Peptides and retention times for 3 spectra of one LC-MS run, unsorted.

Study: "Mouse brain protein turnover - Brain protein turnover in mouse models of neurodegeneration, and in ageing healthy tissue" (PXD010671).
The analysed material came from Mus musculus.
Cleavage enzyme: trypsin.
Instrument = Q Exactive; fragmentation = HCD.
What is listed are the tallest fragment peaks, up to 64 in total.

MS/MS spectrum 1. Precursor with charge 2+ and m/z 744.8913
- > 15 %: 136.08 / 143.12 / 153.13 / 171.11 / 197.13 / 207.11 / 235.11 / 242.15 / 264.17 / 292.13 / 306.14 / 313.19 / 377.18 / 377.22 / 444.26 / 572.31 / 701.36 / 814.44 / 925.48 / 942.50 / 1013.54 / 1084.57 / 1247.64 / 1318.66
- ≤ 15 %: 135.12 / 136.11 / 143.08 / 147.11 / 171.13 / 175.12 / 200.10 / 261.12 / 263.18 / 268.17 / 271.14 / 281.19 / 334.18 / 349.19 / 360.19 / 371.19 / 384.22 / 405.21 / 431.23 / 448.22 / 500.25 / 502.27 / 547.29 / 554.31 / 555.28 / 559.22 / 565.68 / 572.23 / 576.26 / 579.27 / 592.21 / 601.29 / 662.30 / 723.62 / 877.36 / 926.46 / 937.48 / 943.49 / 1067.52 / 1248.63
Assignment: VAAYAAQLEQYQK[Label:13C(6)]
Assignment confidence: very high
Fragment annotation:
b2+	171.11
b3+	242.15
y9+	1084.57
y8+	1013.54
immonium Y	136.08
int(AAY)	306.14
y5+	701.36
int(AY)	235.11
y6+	814.44
a2+	143.12
int(AY-CO)	207.11
y7+	942.50
y3+	444.26
y7-NH3+	925.48
y11+	1318.66
y4+	572.31
y10+	1247.64
y2-NH3+	264.17
int(AQL)	313.19
int(QY)	292.13
a4+	377.22
y1+	153.13
b4+	405.21
int(AAQL)	384.22
y2-H2O+	263.18
y4-NH3+	555.28
int(QLE)	371.19
y1-NH3+	136.11
int(AAQ)	271.14
b6+	547.29
y2+	281.19
y1-H2O+	135.12
int(AA)	143.08
y4-H2O+	554.31
int(AQ)	200.10
Recorded at 41.0 min

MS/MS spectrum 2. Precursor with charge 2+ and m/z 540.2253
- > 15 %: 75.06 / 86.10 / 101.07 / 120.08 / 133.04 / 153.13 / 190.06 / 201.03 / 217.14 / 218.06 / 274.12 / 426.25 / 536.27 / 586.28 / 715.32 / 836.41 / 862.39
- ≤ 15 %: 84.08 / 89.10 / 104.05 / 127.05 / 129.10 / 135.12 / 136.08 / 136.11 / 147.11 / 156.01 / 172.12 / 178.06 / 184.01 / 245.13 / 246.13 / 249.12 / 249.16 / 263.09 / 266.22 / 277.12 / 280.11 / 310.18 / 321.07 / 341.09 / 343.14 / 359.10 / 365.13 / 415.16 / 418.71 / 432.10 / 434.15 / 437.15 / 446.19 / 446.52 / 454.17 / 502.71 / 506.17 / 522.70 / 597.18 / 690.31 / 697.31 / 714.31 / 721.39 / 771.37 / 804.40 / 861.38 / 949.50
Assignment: GC[Carbamidomethyl]FEC[Carbamidomethyl]C[Carbamidomethyl]IK[Label:13C(6)]
Assignment confidence: very high
Fragment annotation:
y6+	862.39
b2+	218.06
immonium F	120.08
y4+	586.28
y5+	715.32
a2+	190.06
y1+	153.13
y3+	426.25
immonium L/I	86.10
immonium C(cam)	133.04
y5-H2O+	697.31
int(C[Carbamidomethyl]FE)	437.15
y1-NH3+	136.11
int(C[Carbamidomethyl]C[Carbamidomethyl])	321.07
int(FE)	277.12
int(FE-CO)	249.12
y2+	266.22
int(C[Carbamidomethyl]FEC[Carbamidomethyl])	597.18
y1-H2O+	135.12
int(C[Carbamidomethyl]C[Carbamidomethyl]I)	434.15
y7-H2O++	502.71
b3+	365.13
Recorded at 35.1 min

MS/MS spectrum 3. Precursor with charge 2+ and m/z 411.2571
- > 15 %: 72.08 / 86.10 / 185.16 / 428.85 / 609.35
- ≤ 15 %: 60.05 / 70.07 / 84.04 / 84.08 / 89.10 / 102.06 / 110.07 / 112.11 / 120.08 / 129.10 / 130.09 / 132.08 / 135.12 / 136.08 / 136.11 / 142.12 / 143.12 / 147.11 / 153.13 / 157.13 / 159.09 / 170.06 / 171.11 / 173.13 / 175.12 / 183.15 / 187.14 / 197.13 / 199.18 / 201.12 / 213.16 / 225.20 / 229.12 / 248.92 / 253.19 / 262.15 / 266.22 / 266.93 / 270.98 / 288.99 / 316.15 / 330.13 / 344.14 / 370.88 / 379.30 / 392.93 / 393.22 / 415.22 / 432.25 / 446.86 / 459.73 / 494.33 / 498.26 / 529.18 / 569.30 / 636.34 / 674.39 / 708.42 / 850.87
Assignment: LVDDILK[Label:13C(6)]
Assignment confidence: very high
Fragment annotation:
immonium L/I	86.10
a2+	185.16
immonium V	72.08
y5+	609.35
int(DDI)	344.14
y2+	266.22
y6+	708.42
y1+	153.13
int(DI-CO)	201.12
b2+	213.16
int(VDD)	330.13
y3+	379.30
y4+	494.33
y1-H2O+	135.12
int(DI)	229.12
y1-NH3+	136.11
Recorded at 39.9 min